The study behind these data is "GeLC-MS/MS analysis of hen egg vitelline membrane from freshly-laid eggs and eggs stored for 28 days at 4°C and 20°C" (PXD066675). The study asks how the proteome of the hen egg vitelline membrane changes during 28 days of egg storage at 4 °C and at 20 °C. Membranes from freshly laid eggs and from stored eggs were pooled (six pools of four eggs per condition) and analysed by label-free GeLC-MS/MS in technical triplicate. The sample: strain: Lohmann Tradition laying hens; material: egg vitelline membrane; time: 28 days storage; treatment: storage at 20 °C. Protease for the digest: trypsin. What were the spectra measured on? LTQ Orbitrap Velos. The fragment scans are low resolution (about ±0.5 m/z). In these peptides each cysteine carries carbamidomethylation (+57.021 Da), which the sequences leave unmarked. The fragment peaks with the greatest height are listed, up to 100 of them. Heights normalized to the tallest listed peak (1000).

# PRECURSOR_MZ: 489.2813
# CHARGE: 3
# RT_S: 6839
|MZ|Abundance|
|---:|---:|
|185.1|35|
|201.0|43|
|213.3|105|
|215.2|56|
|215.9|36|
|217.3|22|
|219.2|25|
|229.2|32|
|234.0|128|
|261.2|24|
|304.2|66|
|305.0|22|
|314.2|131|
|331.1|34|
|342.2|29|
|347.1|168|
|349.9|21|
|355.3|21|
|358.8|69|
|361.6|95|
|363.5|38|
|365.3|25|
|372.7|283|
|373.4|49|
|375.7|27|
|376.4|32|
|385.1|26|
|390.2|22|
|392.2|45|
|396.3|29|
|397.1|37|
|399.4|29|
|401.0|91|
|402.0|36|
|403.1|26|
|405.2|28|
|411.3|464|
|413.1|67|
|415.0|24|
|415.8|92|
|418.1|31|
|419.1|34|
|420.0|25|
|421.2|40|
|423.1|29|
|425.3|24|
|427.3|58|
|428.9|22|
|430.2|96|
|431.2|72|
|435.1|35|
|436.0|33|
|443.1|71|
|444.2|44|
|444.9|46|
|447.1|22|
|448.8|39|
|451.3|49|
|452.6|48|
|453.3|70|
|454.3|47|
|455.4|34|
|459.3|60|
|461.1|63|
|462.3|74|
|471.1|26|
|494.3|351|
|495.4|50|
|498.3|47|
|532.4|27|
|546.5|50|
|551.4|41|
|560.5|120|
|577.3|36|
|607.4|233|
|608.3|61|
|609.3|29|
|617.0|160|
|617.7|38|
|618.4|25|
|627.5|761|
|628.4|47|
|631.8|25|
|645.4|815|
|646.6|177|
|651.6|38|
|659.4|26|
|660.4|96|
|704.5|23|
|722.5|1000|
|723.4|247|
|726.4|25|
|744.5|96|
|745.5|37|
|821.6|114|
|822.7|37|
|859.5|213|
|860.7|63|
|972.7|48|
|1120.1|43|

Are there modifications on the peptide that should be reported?
Negative.

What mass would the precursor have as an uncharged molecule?
The m/z less the proton mass (1.00728), all multiplied by 3, is 1464.822 Da.

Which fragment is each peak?
213.3: b2 | 314.2: b3 or b6-H2O²⁺ | 361.6: y6²⁺ | 372.7: b7²⁺ | 411.3: b4 or y7²⁺ | 430.2: b8²⁺ | 494.3: y4 | 495.4: y4 13C | 498.3: b5 | 560.5: b10²⁺ | 607.4: y5 | 608.3: y5 13C | 617.0: b11²⁺ | 627.5: y11²⁺ | 645.4: b6 | 646.6: b6 13C | 660.4: b12²⁺ | 722.5: y6 | 723.4: y6 13C | 744.5: b7 | 745.5: b7 13C | 821.6: y7 | 822.7: y7 13C | 859.5: b8 | 860.7: b8 13C

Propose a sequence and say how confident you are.
VITPSFVDIFISK (prob. 0.99)

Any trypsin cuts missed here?
No site was missed.

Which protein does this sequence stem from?
Ig mu chain C region (P01875), residues 219 to 231 (other genes whose proteins hold it: 1).